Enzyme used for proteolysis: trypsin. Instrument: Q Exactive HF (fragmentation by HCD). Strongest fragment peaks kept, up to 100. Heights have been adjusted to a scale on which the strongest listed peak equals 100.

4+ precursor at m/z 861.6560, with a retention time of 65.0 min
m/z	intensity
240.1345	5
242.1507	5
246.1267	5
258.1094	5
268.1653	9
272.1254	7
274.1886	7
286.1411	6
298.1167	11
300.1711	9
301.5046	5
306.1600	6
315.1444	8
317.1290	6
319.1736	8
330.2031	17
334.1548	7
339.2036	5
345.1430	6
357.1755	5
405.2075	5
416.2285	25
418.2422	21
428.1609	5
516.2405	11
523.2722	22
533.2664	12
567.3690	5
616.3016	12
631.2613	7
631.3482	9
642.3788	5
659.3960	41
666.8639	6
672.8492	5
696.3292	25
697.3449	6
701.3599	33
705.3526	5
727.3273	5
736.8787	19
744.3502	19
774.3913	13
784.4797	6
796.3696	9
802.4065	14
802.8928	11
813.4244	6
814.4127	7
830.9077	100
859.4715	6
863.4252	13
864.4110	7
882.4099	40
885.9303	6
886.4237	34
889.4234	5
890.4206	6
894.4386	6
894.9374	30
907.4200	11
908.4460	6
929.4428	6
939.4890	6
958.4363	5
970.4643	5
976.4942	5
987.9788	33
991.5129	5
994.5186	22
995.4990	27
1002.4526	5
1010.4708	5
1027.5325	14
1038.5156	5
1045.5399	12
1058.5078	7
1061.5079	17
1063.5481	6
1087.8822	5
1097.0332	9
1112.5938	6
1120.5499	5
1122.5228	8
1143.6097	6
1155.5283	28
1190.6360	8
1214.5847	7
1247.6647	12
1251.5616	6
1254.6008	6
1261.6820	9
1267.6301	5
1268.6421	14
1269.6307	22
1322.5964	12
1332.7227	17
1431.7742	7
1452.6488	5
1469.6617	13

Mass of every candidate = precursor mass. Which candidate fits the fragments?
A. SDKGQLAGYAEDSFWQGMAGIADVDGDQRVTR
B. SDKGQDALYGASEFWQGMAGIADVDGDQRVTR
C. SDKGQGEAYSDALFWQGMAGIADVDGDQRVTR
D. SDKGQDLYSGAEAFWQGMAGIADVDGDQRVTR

It is D, SDKGQDLYSGAEAFWQGMAGIADVDGDQRVTR. Matches among the b and y ions: 17 for A, 18 for B, 18 for C and 23 for D.

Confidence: very high, 99%
Assignments: 830.91 (y16(2+)); 659.40 (y5); 886.42 (y17-17(2+)); 701.36 (y13(2+)); 987.98 (y18(2+)); 894.94 (y17(2+)); 416.23 (y7(2+)); 523.27 (y9(2+)); 736.88 (y14(2+)); 744.35 (b7); 330.20 (y5(2+)); 1061.51 (y19(2+)); 1027.53 (y9-18); 802.41 (y15(2+)); 1469.66 (b14); 616.30 (y11(2+)); 1045.54 (y9); 1322.60 (b13); 907.42 (b8); 516.24 (b5); 1097.03 (y20(2+)); 1122.52 (b11); 315.14 (int WQ); 1214.58 (y11-17); 631.26 (b6); 334.15 (int FW); 272.13 (int AEA); 814.41 (y7-17); 1251.56 (b12); 345.14 (int SGAE); 885.93 (y17-18(2+)); 286.14 (int ADV); 813.42 (y7-18); 929.44 (y8-17); 317.13 (int QGM); 306.16 (int FW-28); 242.15 (int AGI); 642.38 (y5-17); 1452.65 (b14-17); 672.85 (y12(2+)); 727.33 (b7-17); 258.11 (int GAE); 357.18 (int QDL)